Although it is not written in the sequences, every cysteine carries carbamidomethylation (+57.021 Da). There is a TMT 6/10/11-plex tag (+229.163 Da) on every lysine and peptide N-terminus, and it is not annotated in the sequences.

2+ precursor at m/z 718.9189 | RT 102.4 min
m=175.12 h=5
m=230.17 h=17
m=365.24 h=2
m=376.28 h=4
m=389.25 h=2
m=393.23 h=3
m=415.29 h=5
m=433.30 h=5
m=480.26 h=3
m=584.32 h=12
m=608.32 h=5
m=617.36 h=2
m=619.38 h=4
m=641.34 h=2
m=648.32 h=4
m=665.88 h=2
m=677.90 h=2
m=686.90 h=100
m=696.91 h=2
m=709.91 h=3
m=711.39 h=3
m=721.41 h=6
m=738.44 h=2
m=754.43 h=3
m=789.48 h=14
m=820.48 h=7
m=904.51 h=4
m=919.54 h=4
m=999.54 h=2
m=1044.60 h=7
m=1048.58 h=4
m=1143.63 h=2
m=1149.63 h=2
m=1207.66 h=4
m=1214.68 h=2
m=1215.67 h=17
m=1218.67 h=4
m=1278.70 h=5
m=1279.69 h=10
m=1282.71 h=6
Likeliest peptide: YSQLVVETIR
ID confidence: 0.99
Alternatives: none found
Modifications: only the fixed ones; Formula: C62[13C]4H110N15[15N]O19; Monoisotopic mass: 1435.8238 Da; Explained intensity: 24%; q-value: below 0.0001; Protein's organism: Felis catus
What each peak is:
- y1, 175.12
- y3, 389.25
- y5, 617.36
- y9, 1044.60
- b1, 393.23
- b2, 480.26
- b3, 608.32
- b4, 721.41
- b5, 820.48
- b6, 919.54
- b7, 1048.58
- b8, 1149.63
- a1, 365.24
- p-18^2, 709.91
- cleaved tag, 230.17

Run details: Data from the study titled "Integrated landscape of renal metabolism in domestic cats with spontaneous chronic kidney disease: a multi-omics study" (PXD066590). In terms of species, the sample is from Felis catus. Sample conditions: material: kidney cortex. Proteolysis: trypsin. Measured on Orbitrap Fusion Lumos.